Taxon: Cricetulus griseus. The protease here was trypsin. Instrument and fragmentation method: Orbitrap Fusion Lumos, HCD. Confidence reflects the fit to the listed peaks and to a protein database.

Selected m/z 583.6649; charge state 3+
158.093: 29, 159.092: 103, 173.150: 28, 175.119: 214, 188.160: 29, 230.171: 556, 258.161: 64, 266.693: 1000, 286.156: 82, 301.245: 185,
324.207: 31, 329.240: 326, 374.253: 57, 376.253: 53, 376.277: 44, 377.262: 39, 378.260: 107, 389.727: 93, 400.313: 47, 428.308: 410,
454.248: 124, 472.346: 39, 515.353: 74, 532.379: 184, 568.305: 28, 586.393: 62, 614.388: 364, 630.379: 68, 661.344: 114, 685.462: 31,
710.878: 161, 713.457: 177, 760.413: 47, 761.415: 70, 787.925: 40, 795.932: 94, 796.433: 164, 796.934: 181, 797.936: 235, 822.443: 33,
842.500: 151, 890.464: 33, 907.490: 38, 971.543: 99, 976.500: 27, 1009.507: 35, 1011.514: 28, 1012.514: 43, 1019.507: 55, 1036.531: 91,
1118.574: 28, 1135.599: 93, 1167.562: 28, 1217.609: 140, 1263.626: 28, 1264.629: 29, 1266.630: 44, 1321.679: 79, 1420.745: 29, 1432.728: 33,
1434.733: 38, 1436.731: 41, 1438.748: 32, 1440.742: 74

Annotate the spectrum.
158.093 y1-NH3; 159.092 imm(W); 175.119 y1; 230.171 cleaved tag; 258.161 internal VW-CO; 266.693 y2 2+; 286.156 internal VW; 301.245 a1; 324.207 y3 2+; 329.240 b1; 389.727 y4 2+; 400.313 a2; 428.308 b2; 454.248 y5 2+; 515.353 y2-NH3; 532.379 y2; 568.305 y7 2+; 586.393 a3; 614.388 b3; 630.379 y3-NH3; 661.344 y8 2+; 685.462 a4; 710.878 y9 2+; 713.457 b4; 761.415 y4-NH3; 842.500 b5; 890.464 y5-NH3; 907.490 y5; 971.543 b6; 1019.507 y6-NH3; 1036.531 y6; 1118.574 y7-NH3; 1135.599 y7; 1217.609 b8; 1321.679 y8; 1420.745 y9

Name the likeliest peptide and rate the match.
[+229.1629]-VVWVEEMDK[+229.1629]R
Est. probability: 0.99

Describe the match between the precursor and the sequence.
Since the calculated m/z is 583.6638, the error works out to +1.8 ppm.